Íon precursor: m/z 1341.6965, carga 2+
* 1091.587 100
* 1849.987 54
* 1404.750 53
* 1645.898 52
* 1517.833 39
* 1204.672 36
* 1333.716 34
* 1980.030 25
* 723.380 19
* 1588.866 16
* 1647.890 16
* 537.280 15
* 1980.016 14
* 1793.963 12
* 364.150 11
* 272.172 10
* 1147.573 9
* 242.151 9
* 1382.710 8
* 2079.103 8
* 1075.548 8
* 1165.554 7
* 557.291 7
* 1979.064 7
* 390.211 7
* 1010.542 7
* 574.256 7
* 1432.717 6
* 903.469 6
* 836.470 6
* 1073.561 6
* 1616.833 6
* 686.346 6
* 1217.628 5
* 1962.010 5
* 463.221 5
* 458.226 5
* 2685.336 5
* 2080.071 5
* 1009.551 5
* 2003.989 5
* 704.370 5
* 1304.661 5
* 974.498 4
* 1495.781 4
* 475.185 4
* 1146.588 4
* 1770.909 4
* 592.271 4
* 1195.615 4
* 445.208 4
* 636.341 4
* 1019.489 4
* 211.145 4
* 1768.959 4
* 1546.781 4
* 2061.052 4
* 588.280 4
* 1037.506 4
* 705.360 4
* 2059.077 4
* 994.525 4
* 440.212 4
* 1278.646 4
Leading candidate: IQSEFVEGFGALAELPSAISVFGSAR (prob. 0.99)
Molecular formula: C122H188N30O38
Mass error: +3.1 ppm
Intensity explained: 68%
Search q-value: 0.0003
From protein: Cytokinin riboside 5'-monophosphate phosphoribohydrolase (yvdD, A0ABY3YYV5)
Order not shown by the fragments: I1-Q2, S3-E4, F5-V6, G8-F9, S17-A18, G23-R26
Ion assignments:
* 1091.587 100 <y11+>
* 1849.987 54 <y19+>
* 1404.750 53 <y14+>
* 1645.898 52 <y17+>
* 1517.833 39 <y15+>
* 1204.672 36 <y12+>
* 1333.716 34 <y13+>
* 1980.030 25 <unassigned>
* 723.380 19 <y7+>
* 1588.866 16 <y16+>
* 1647.890 16 <unassigned>
* 537.280 15 <y5+>
* 1980.016 14 <unassigned>
* 1793.963 12 <unassigned>
* 364.150 11 <SEF internal>
* 272.172 10 <unassigned>
* 1147.573 9 <unassigned>
* 242.151 9 <b2+>
* 1382.710 8 <unassigned>
* 2079.103 8 <unassigned>
* 1075.548 8 <unassigned>
* 1165.554 7 <b11+>
* 557.291 7 <unassigned>
* 1979.064 7 <unassigned>
* 390.211 7 <y4+>
* 1010.542 7 <unassigned>
* 574.256 7 <unassigned>
* 1432.717 6 <unassigned>
* 903.469 6 <unassigned>
* 836.470 6 <y8+>
* 1073.561 6 <unassigned>
* 1616.833 6 <unassigned>
* 686.346 6 <b6-H2O+>
* 1217.628 5 <unassigned>
* 1962.010 5 <y20-NH3+>
* 463.221 5 <SEFV internal>
* 458.226 5 <b4+>
* 2685.336 5 <unassigned>
* 2080.071 5 <unassigned>
* 1009.551 5 <unassigned>
* 2003.989 5 <unassigned>
* 704.370 5 <b6+>
* 1304.661 5 <unassigned>
* 974.498 4 <unassigned>
* 1495.781 4 <unassigned>
* 475.185 4 <unassigned>
* 1146.588 4 <unassigned>
* 1770.909 4 <unassigned>
* 592.271 4 <unassigned>
* 1195.615 4 <unassigned>
* 445.208 4 <unassigned>
* 636.341 4 <y6+>
* 1019.489 4 <b9-H2O+>
* 211.145 4 <LP internal>
* 1768.959 4 <unassigned>
* 1546.781 4 <unassigned>
* 2061.052 4 <y21-NH3+>
* 588.280 4 <unassigned>
* 1037.506 4 <b9+>
* 705.360 4 <unassigned>
* 2059.077 4 <unassigned>
* 994.525 4 <y10+>
* 440.212 4 <b4-H2O+>
* 1278.646 4 <b12+>

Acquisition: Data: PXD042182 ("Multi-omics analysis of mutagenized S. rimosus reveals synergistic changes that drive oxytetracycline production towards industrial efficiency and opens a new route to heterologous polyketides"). The sample is from Streptomyces rimosus subsp. rimosus. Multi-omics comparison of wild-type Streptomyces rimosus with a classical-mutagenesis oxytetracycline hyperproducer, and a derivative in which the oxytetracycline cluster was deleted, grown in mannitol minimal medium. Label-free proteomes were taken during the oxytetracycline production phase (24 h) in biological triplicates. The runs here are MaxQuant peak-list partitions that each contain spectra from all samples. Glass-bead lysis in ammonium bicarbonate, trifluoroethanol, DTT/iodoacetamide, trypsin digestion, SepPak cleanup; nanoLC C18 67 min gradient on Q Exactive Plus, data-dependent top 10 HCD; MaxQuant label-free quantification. Sample details: material: cells. Protease: trypsin. Charge deconvolution was applied to those fragments whose charge was readable.